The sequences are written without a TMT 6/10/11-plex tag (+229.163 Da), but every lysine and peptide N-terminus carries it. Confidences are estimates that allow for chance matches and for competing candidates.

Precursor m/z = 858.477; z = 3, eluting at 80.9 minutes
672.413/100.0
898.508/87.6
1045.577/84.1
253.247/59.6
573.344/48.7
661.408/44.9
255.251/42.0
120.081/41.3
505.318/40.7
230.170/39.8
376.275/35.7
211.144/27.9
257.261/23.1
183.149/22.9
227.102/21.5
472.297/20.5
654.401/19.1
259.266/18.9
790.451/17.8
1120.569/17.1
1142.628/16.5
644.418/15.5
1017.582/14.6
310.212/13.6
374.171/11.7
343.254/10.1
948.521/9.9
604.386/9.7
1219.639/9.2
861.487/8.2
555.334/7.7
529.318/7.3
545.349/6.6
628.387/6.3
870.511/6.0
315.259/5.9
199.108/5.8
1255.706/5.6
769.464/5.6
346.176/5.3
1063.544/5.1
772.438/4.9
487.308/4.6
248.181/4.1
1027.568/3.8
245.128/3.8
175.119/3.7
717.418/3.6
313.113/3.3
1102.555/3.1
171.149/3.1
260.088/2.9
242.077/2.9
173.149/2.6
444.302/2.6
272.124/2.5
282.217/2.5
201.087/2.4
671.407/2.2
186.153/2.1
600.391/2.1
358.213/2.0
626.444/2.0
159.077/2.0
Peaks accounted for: 120.08 [F immonium], 159.08 [internal-SA], 183.15 [internal-PL-CO], 199.11 [internal-PE-CO], 201.09 [internal-AE], 211.14 [internal-PL], 227.10 [internal-PE], 230.17 [whole tag], 242.08 [internal-GDS-H2O], 245.13 [internal-FP], 260.09 [internal-GDS], 272.12 [internal-VGD], 310.21 [internal-PLV], 315.26 [a1], 343.25 [b1], 358.21 [internal-FPL], 374.17 [internal-PEF], 376.28 [y1], 444.30 [a2], 472.30 [b2], 487.31 [y2-H2O], 505.32 [y2], 545.35 [a3], 555.33 [b3-H2O], 573.34 [b3], 604.39 [y3], 644.42 [a4], 654.40 [b4-H2O], 661.41 [y4], 672.41 [b4], 769.46 [b5], 772.44 [y5-H2O], 790.45 [y5], 861.49 [y6], 870.51 [a6], 898.51 [b6], 948.52 [y7], 1017.58 [a7], 1027.57 [b7-H2O], 1045.58 [b7], 1063.54 [y8], 1102.56 [y9-H2O], 1120.57 [y9], 1142.63 [b8], 1219.64 [y10], 1255.71 [b9]
Suggested sequence: IETVPEFPLVVGDSAEGVEK
Probability: 0.99
Chemical formula: C111[13C]8H191N23[15N]2O37
Theoretical neutral mass: 2572.4042 Da
Bonds covered: 19 of 19
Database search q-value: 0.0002
Order taken from the database: none

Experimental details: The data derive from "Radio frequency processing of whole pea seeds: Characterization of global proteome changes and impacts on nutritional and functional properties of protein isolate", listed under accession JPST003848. Organism: Lathyrus oleraceus subsp. oleraceus. Recorded for this sample: material: seed protein isolate. Peptides were produced with trypsin as the protease. Mass spectrometer used: Q Exactive.